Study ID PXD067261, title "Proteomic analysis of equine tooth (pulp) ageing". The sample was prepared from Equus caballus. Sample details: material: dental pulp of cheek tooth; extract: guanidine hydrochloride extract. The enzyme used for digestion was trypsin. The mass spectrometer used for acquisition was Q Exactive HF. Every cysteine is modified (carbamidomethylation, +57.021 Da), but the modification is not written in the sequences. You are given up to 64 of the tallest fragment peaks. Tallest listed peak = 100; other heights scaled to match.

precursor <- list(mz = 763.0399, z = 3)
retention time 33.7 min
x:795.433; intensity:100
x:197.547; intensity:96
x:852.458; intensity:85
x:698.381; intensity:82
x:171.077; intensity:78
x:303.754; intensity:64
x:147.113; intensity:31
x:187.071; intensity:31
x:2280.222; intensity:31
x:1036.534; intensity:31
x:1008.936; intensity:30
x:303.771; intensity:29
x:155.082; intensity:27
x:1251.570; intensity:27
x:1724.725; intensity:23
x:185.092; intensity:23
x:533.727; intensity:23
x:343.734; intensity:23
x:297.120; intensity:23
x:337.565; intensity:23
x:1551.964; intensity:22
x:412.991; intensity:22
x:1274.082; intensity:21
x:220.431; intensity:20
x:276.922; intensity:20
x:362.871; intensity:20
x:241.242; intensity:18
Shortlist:
1. GEGGAP[+15.9949]GIAGPP[+15.9949]GGSGP[+15.9949]AGPP[+15.9949]GPQGVK	long shot, 30%
What each peak is: y(8) 795.433 | y(9) 852.458 | y(7) 698.381 | y(1) 147.113 | b(2) 187.071 | y(11) 1036.534 | b(16) 1251.570